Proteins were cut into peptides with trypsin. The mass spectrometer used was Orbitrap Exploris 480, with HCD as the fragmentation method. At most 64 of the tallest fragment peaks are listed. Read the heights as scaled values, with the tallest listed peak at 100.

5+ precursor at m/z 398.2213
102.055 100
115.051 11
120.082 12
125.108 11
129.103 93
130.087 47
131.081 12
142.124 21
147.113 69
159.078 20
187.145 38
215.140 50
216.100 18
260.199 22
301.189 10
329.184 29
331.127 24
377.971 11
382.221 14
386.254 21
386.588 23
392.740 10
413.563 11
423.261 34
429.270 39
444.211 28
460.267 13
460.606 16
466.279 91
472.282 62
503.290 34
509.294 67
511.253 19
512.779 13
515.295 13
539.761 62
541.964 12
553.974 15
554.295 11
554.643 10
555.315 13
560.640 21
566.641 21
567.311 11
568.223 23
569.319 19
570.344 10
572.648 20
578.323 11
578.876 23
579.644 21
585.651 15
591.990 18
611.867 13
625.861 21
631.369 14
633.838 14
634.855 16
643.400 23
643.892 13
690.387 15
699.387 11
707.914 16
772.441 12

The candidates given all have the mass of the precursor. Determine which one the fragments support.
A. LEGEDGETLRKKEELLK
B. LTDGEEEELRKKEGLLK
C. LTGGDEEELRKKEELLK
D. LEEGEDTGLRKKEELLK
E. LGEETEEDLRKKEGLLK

Answer: C

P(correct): 0.99
Assignments: [(102.055, "imm E"), (129.103, "y(1)-18"), (147.113, "y(1)"), (472.282, "y(11)^3"), (215.140, "b(2)"), (130.087, "y(1)-17"), (429.270, "y(10)^3"), (187.145, "y(3)^2"), (329.184, "b(4)"), (444.211, "b(5)"), (331.127, "internal TGGD"), (386.588, "y(9)^3 13C"), (643.400, "y(10)^2"), (578.876, "y(9)^2"), (260.199, "y(2)"), (386.254, "y(9)^3"), (572.648, "y(14)^3"), (216.100, "internal TGG"), (707.914, "y(11)^2"), (631.369, "y(5)"), (515.295, "y(12)^3"), (772.441, "y(12)^2"), (301.189, "a(4)")]